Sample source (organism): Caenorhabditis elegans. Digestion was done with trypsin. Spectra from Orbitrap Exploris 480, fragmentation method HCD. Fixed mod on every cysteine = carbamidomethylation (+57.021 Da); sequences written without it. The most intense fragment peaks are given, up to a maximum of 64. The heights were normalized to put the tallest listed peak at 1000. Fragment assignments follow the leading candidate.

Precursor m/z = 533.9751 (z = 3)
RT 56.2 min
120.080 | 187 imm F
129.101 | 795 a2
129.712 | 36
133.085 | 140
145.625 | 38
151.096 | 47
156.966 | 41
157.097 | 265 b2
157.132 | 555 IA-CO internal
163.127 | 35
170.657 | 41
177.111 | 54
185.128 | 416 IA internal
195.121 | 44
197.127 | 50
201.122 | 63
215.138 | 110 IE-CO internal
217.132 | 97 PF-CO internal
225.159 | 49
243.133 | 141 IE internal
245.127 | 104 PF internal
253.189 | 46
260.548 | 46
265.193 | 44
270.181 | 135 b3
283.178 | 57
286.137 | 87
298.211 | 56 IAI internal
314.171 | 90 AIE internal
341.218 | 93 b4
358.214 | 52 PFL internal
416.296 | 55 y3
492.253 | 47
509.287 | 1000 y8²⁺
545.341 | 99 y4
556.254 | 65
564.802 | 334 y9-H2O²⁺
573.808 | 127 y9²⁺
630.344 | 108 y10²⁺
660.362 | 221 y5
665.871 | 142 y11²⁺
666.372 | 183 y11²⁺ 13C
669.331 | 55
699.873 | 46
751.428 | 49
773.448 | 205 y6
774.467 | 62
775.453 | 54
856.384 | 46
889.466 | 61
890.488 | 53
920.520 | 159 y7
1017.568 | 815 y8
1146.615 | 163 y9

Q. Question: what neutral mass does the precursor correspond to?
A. The neutral mass is 1598.903 Da, from (m/z − 1.00728) × 3.

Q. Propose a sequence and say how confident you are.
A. GVIAIEPFLDEIRK (confidence 99%)